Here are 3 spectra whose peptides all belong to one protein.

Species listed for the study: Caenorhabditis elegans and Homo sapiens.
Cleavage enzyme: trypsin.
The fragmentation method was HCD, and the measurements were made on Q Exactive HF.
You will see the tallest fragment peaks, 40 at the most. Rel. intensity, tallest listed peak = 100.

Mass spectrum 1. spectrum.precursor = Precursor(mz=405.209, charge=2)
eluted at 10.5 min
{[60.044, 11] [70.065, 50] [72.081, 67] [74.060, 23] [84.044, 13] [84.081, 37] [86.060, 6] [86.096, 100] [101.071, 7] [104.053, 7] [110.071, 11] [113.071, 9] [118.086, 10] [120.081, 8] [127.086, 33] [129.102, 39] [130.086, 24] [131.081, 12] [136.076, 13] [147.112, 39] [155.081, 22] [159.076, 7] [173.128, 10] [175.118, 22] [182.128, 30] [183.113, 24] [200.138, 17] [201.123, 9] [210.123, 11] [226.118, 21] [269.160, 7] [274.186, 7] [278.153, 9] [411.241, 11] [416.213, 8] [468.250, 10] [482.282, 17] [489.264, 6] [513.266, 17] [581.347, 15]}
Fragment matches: imm. P = 70.065, imm. K-NH3 = 84.081, a2 = 127.086, y1-H2O = 129.102, y1-NH3 = 130.086, y1 = 147.112, b2 = 155.081, b3 = 226.118, y4 = 416.213, y5 = 513.266
First choice: GPAAPPGDK (confident)

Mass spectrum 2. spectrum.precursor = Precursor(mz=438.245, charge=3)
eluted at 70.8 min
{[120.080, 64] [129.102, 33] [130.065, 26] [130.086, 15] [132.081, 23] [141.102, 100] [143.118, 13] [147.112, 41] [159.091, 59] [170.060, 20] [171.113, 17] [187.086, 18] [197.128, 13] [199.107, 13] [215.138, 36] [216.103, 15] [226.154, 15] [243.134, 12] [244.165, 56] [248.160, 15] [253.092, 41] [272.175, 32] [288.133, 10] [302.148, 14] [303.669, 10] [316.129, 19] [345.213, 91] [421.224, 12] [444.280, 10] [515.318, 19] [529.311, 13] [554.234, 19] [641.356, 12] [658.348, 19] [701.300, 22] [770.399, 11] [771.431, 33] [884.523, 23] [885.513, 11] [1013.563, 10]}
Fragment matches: y1-H2O = 129.102, y1-NH3 = 130.086, y1 = 147.112, imm. W = 159.091, y2-H2O = 226.154, y2 = 244.165, a2 = 272.175, y4 = 529.311, y5 = 658.348, y6 = 771.431, y7 = 884.523, y8 = 1013.563
First choice: LWELLEREPK (confident)
Probable co-eluting peptide: DHPFGFVAVPTK/3 at m/z 438.90, with y2 = 248.160, b2 = 253.092, y3 = 345.213, y4 = 444.280, y5 = 515.318, b5 = 554.234, b6 = 701.300

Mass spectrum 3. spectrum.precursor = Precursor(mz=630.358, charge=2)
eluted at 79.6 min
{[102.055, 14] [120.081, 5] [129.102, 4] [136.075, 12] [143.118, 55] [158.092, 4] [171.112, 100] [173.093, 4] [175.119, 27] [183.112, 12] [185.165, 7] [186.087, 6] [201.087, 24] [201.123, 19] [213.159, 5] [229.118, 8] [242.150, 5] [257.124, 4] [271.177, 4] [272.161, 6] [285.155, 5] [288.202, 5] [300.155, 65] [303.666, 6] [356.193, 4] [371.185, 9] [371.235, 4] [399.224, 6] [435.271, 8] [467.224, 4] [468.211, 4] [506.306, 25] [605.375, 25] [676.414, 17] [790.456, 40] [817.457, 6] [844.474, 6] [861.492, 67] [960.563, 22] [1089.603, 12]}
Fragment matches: imm. E = 102.055, imm. F = 120.081, a2 = 143.118, y1-NH3 = 158.092, b2 = 171.112, int. AE-CO = 173.093, y1 = 175.119, int. AN = 186.087, int. AE = 201.087, int. EV-CO = 201.123, int. EV = 229.118, int. AVA = 242.150, int. ANA = 257.124, y2-NH3 = 271.177, a3 = 272.161, int. VAN = 285.155, y2 = 288.202, b3 = 300.155, int. VANA = 356.193, b4 = 399.224, y3 = 435.271, y4 = 506.306, y5 = 605.375, y6 = 676.414, y7 = 790.456, y8-NH3 = 844.474, y8 = 861.492, y9 = 960.563, y10 = 1089.603
First choice: VAEVANAVAFIR (confident)

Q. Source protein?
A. ATP-binding cassette sub-family B member 10, mitochondrial (ABCB10, Q9NRK6, Homo sapiens).

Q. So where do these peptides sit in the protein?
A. GPAAPPGDK (136-144), LWELLEREPK (465-474), VAEVANAVAFIR (606-617).

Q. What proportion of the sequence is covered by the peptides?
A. Coverage by residue: 31 of 738 (4%).